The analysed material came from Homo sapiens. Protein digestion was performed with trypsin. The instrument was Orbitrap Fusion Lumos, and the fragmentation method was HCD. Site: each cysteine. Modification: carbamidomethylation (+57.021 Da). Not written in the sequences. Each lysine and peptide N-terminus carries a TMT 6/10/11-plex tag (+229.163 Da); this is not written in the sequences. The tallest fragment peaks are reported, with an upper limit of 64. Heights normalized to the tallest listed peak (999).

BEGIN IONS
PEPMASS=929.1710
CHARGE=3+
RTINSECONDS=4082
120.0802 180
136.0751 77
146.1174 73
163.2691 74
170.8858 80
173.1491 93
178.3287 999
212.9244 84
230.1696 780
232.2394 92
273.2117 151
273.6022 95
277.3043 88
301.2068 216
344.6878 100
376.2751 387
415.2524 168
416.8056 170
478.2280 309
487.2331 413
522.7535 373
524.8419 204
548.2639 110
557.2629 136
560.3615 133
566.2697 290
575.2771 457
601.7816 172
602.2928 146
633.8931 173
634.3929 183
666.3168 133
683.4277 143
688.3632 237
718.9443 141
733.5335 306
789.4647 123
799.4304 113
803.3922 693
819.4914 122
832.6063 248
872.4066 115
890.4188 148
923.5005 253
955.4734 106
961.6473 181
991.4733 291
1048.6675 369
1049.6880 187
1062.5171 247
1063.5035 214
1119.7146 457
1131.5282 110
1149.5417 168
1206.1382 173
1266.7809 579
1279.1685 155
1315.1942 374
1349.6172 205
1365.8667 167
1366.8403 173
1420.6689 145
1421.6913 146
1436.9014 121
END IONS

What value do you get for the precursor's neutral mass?
2784.491 Da, where the mass equals 3 times (m/z − 1.00728).

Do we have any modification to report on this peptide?
Nope.

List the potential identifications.
ANCIDSTASAEAVFASEVKK
Match confidence: confident

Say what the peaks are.
120.0802: F immonium, 230.1696: cleaved tag, 273.2117: a1, 301.2068: b1, 376.2751: y1, 415.2524: b2, 416.8056: y3++, 524.8419: y5++, 557.2629: b3-H2O, 560.3615: y6++, 575.2771: b3, 633.8931: y7++, 634.3929: y7++ M+1, 683.4277: y8++, 688.3632: b4, 718.9443: y9++, 733.5335: y2, 803.3922: b5, 832.6063: y3, 872.4066: b6-H2O, 890.4188: b6, 923.5005: parent-NH3+++, 961.6473: y4, 991.4733: b7, 1048.6675: y5, 1062.5171: b8, 1119.7146: y6, 1131.5282: b9-H2O, 1149.5417: b9, 1266.7809: y7, 1349.6172: b11, 1365.8667: y8, 1420.6689: b12, 1436.9014: y9

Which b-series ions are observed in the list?
b1, b2, b3, b4, b5, b6, b7, b8, b9, b11 and b12.